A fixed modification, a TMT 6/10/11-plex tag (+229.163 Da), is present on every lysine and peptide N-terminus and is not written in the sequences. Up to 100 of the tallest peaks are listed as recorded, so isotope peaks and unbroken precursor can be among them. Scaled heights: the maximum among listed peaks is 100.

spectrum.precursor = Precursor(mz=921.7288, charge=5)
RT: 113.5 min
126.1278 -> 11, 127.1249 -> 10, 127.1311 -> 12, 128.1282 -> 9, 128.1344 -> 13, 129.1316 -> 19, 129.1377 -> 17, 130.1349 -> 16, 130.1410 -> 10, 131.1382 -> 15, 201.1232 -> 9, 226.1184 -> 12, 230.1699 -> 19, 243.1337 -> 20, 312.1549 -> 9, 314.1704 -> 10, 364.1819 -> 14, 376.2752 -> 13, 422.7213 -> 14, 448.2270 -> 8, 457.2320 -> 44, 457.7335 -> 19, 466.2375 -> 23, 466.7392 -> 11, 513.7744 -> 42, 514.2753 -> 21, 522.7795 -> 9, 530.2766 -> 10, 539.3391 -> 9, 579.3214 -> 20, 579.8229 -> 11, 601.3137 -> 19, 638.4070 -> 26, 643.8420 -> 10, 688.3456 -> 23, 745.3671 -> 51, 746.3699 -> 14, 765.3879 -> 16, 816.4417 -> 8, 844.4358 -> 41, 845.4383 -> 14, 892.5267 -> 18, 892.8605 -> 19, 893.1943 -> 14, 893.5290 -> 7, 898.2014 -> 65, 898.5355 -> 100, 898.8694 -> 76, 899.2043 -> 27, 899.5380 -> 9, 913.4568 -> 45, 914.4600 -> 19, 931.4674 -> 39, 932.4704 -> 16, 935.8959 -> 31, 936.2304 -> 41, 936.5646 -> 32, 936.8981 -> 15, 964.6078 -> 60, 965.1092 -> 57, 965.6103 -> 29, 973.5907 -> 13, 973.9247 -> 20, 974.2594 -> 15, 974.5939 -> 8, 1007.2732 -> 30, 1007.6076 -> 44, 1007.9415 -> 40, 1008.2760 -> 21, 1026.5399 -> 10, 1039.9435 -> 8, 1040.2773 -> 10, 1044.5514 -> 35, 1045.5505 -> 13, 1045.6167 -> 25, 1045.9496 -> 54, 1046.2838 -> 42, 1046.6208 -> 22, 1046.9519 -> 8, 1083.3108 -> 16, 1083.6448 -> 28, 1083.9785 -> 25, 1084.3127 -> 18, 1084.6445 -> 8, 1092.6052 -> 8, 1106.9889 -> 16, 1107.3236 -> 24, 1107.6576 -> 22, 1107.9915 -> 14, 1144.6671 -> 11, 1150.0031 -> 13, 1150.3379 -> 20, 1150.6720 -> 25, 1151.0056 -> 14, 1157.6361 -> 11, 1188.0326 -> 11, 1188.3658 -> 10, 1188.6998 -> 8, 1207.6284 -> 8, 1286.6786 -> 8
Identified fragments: {"376.28": "y1", "539.34": "y2", "638.41": "y3", "964.61": "y12++", "898.20": "y19+++", "935.90": "y20+++", "973.59": "y21+++", "1007.27": "y22+++", "1045.62": "y23+++", "1083.31": "y24+++", "1106.99": "y25+++", "1150.00": "y26+++", "530.28": "b3", "601.31": "b4", "688.35": "b5", "745.37": "b6", "844.44": "b7", "931.47": "b8", "1044.55": "b9", "1157.64": "b10", "1286.68": "b11", "913.46": "b8-H2O", "1026.54": "b9-H2O", "816.44": "a7", "201.12": "internal SL", "243.13": "internal LE", "314.17": "internal LEA", "230.17": "whole tag", "126.13": "reporter", "127.12": "reporter", "127.13": "reporter", "128.13": "reporter", "128.13": "reporter", "129.13": "reporter", "129.14": "reporter", "130.13": "reporter", "130.14": "reporter", "131.14": "reporter", "746.37": "b6 iso1", "845.44": "b7 iso1", "898.54": "y19+++ iso1", "898.87": "y19+++ iso2", "899.20": "y19+++ iso3", "914.46": "b8-H2O iso1", "932.47": "b8 iso1", "936.23": "y20+++ iso1", "936.56": "y20+++ iso2", "936.90": "y20+++ iso3", "965.11": "y12++ iso1", "965.61": "y12++ iso2", "973.92": "y21+++ iso1", "974.26": "y21+++ iso2", "974.59": "y21+++ iso3", "1007.61": "y22+++ iso1", "1007.94": "y22+++ iso2", "1008.28": "y22+++ iso3", "1045.55": "b9 iso1", "1045.95": "y23+++ iso1", "1046.28": "y23+++ iso2", "1046.62": "y23+++ iso3", "1083.64": "y24+++ iso1", "1083.98": "y24+++ iso2", "1084.31": "y24+++ iso3", "1107.32": "y25+++ iso1", "1107.66": "y25+++ iso2", "1107.99": "y25+++ iso3", "1150.34": "y26+++ iso1", "1150.67": "y26+++ iso2", "1151.01": "y26+++ iso3"}
Putative peptide: EGNASGVSLLEALDTILPPTRPTDKPLRLPLQDVYK
Estimated confidence: almost certain, 99%
Modified residues: only the fixed ones; Intensity explained: 80%; Bonds covered: 19 of 35; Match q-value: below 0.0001; Organism: Equus caballus; Residues the ladder does not order: E1-N3, P18-D24, K25-D33

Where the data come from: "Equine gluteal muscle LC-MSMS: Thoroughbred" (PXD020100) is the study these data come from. Derived from Equus caballus. The sample: strain: Thoroughbred; material: gluteus medius muscle; mixed groups: 5 RER-susceptible and 5 control horses in one TMT11 multiplex. The enzyme used for digestion was trypsin. What were the spectra measured on? Q Exactive HF.